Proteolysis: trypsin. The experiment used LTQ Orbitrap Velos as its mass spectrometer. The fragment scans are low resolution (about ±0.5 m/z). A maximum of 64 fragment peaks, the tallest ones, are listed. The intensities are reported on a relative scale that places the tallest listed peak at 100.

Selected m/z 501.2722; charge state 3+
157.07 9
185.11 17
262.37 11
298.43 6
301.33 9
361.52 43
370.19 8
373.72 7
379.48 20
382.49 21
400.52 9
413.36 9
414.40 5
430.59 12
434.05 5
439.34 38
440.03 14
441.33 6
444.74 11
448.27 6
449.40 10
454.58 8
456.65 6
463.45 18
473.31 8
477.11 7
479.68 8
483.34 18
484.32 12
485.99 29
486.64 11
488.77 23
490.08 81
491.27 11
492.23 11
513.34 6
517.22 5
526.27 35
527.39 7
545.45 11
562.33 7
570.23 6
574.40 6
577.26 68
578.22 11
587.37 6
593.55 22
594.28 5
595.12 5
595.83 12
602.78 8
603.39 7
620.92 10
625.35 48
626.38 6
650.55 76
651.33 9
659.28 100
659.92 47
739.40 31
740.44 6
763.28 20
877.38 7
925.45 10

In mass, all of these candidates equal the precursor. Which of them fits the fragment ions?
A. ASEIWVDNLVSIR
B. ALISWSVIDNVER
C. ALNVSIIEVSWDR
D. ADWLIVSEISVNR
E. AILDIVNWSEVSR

Candidate E: AILDIVNWSEVSR. Ion types: b and y; matched: 1 for A, 5 for B, 3 for C, 1 for D and 19 for E.

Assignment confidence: 0.99
Peaks accounted for: y4 490.08, y5 577.26, y6 763.28, y6++ 382.49, y7 877.38, y7++ 439.34, y8++ 488.77, y9++ 545.45, y10++ 602.78, y11++ 659.28, b2 185.11, b5 526.27, b6 625.35, b7 739.40, b7++ 370.19, b8 925.45, b8++ 463.45, b11++ 620.92, y8-H2O++ 479.68, b10-H2O++ 562.33, a2 or y1-H2O 157.07, y4 13C 491.27, b5 13C 527.39, y5 13C 578.22, b6 13C 626.38, b7 13C 740.44